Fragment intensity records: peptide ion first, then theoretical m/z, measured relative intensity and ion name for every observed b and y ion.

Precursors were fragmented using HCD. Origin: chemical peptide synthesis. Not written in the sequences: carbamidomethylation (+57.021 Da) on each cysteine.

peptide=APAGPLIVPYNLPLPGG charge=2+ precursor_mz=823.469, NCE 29
- [230.114]=1000 y(3)
- [343.198]=10 y(4)
- [440.250]=80 y(5)
- [507.293]=20 b(6)
- [553.334]=10 y(6)
- [620.377]=70 b(7)
- [719.445]=200 b(8)
- [927.493]=20 y(9)
- [979.561]=20 b(10)
- [1093.604]=70 b(11)
- [1206.688]=100 b(12)
- [1416.825]=100 b(14)

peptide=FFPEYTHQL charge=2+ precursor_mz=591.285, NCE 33
- [132.102]=30 y(1)
- [260.160]=150 y(2)
- [295.144]=180 b(2)
- [397.219]=510 y(3)
- [444.217]=970 y(7) 2+
- [498.267]=190 y(4)
- [517.751]=50 y(8) 2+
- [661.330]=450 y(5)
- [790.373]=410 y(6)
- [887.426]=1000 y(7)
- [1034.494]=20 y(8)

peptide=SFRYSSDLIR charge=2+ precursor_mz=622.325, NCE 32
- [175.119]=600 y(1)
- [235.108]=130 b(2)
- [288.203]=50 y(2)
- [391.209]=140 b(3)
- [401.287]=840 y(3)
- [422.185]=50 b(7) 2+
- [478.727]=40 b(8) 2+
- [505.275]=80 y(8) 2+
- [516.314]=20 y(4)
- [554.272]=20 b(4)
- [578.809]=30 y(9) 2+
- [603.346]=90 y(5)
- [641.304]=20 b(5)
- [690.378]=250 y(6)
- [728.336]=20 b(6)
- [843.363]=1000 b(7)
- [853.441]=430 y(7)
- [956.447]=410 b(8)
- [1069.531]=190 b(9)

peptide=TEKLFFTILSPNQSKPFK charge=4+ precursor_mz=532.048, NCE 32
- [147.113]=90 y(1)
- [231.098]=50 b(2)
- [294.181]=40 y(2)
- [315.843]=20 y(8) 3+
- [359.193]=30 b(3)
- [383.710]=20 b(6) 2+
- [391.234]=180 y(3)
- [420.243]=40 y(11) 3+
- [424.735]=60 y(7) 2+
- [434.234]=40 b(7) 2+
- [472.277]=60 b(4)
- [473.261]=1000 y(8) 2+
- [516.777]=600 y(9) 2+
- [519.329]=20 y(4)
- [573.319]=350 y(10) 2+
- [606.361]=90 y(5)
- [619.345]=130 b(5)
- [629.861]=80 y(11) 2+
- [675.379]=20 y(17) 3+
- [680.385]=50 y(12) 2+
- [734.420]=70 y(6)
- [766.413]=90 b(6)
- [848.462]=90 y(7)
- [867.461]=130 b(7)
- [916.501]=40 b(16) 2+
- [945.515]=170 y(8)
- [980.545]=40 b(8)
- [1032.547]=70 y(9)
- [1145.631]=30 y(10)

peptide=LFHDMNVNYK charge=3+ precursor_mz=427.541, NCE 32
- [147.113]=730 y(1)
- [199.613]=30 b(3) 2+
- [261.160]=30 b(2)
- [262.147]=40 y(4) 2+
- [310.176]=950 y(2)
- [379.668]=50 b(6) 2+
- [398.219]=340 b(3)
- [424.219]=1000 y(3)
- [510.732]=590 y(8) 2+
- [513.246]=880 b(4)
- [523.287]=430 y(4)
- [567.755]=30 b(9) 2+
- [584.266]=200 y(9) 2+
- [637.330]=270 y(5)
- [644.286]=270 b(5)
- [758.329]=320 b(6)
- [768.371]=120 y(6)
- [857.397]=30 b(7)
- [883.398]=400 y(7)
- [1020.457]=30 y(8)

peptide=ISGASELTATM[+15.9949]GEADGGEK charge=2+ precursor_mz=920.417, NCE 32
- [201.123]=70 b(2)
- [258.145]=260 b(3)
- [329.182]=140 b(4)
- [390.198]=450 y(4)
- [505.225]=120 y(5)
- [545.257]=310 b(6)
- [576.262]=440 y(6)
- [762.326]=500 y(8)
- [909.362]=240 y(9)
- [1010.410]=470 y(10)
- [1081.447]=640 y(11)
- [1182.494]=1000 y(12)
- [1295.578]=450 y(13)
- [1424.621]=80 y(14)
- [1511.653]=250 y(15)

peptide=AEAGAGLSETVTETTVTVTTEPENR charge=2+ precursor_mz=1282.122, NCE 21
- [515.257]=1000 y(4)
- [644.300]=143 y(5)
- [846.395]=857 y(7)
- [945.464]=143 y(8)
- [986.479]=143 b(11)
- [1046.511]=714 y(9)
- [1246.627]=286 y(11)
- [1347.675]=143 y(12)
- [1517.733]=286 b(16)
- [1577.765]=286 y(14)

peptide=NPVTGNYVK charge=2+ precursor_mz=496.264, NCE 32
- [147.113]=300 y(1)
- [212.103]=140 b(2)
- [246.181]=140 y(2)
- [311.171]=180 b(3)
- [409.245]=90 y(3)
- [412.219]=20 b(4)
- [439.243]=360 y(8) 2+
- [469.241]=20 b(5)
- [523.287]=110 y(4)
- [580.309]=570 y(5)
- [583.283]=30 b(6)
- [681.357]=1000 y(6)
- [746.347]=20 b(7)
- [780.425]=330 y(7)
- [877.478]=40 y(8)

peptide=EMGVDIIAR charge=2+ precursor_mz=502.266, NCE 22
- [175.119]=40 y(1)
- [246.156]=200 y(2)
- [261.090]=110 b(2)
- [318.112]=40 b(3)
- [343.713]=30 y(6) 2+
- [359.240]=360 y(3)
- [372.224]=50 y(7) 2+
- [417.180]=30 b(4)
- [437.744]=50 y(8) 2+
- [472.324]=200 y(4)
- [587.351]=1000 y(5)
- [686.420]=50 y(6)
- [743.441]=470 y(7)
- [874.482]=20 y(8)

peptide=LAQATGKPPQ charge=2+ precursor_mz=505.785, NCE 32
- [147.076]=130 y(1)
- [185.128]=130 b(2)
- [244.129]=120 y(2)
- [313.187]=140 b(3)
- [314.177]=50 y(6) 2+
- [341.182]=1000 y(3)
- [384.224]=60 b(4)
- [413.725]=10 y(8) 2+
- [469.277]=40 y(4)
- [526.298]=170 y(5)
- [627.346]=200 y(6)
- [698.383]=200 y(7)
- [826.442]=40 y(8)
- [897.479]=20 y(9)

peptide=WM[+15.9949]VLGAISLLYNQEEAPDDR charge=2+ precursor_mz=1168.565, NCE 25
- [175.119]=220 y(1)
- [290.146]=240 y(2)
- [334.122]=540 b(2)
- [433.190]=420 b(3)
- [502.226]=1000 y(4)
- [546.274]=110 b(4)
- [573.263]=490 y(5)
- [603.296]=80 b(5)
- [674.333]=260 b(6)
- [702.305]=220 y(6)
- [787.417]=570 b(7)
- [831.348]=120 y(7)
- [874.449]=90 b(8)
- [987.533]=270 b(9)
- [1073.449]=470 y(9)
- [1100.617]=130 b(10)
- [1236.513]=760 y(10)
- [1349.597]=690 y(11)
- [1462.681]=260 y(12)
- [1549.713]=930 y(13)
- [1662.797]=330 y(14)
- [1733.834]=130 y(15)
- [1790.856]=400 y(16)
- [1834.904]=140 b(16)
- [1903.940]=90 y(17)

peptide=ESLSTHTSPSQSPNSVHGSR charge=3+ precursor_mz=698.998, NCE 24
- [217.082]=103 b(2)
- [228.619]=138 y(4) 2+
- [319.172]=207 y(3)
- [427.217]=1000 y(8) 2+
- [456.231]=310 y(4)
- [470.733]=414 y(9) 2+
- [534.763]=69 y(10) 2+
- [555.300]=69 y(5)
- [578.279]=138 y(11) 2+
- [621.784]=241 b(12) 2+
- [626.805]=345 y(12) 2+
- [642.332]=69 y(6)
- [655.305]=103 b(6)
- [670.321]=241 y(13) 2+
- [720.845]=172 y(14) 2+
- [756.375]=172 y(7)
- [789.374]=276 y(15) 2+
- [820.382]=69 b(16) 2+
- [839.898]=103 y(16) 2+
- [843.384]=172 b(8)
- [853.427]=931 y(8)
- [883.414]=276 y(17) 2+
- [888.911]=207 b(17) 2+
- [939.956]=69 y(18) 2+
- [940.460]=448 y(9)
- [1027.469]=138 b(10)
- [1155.550]=138 y(11)
- [1242.560]=172 b(12)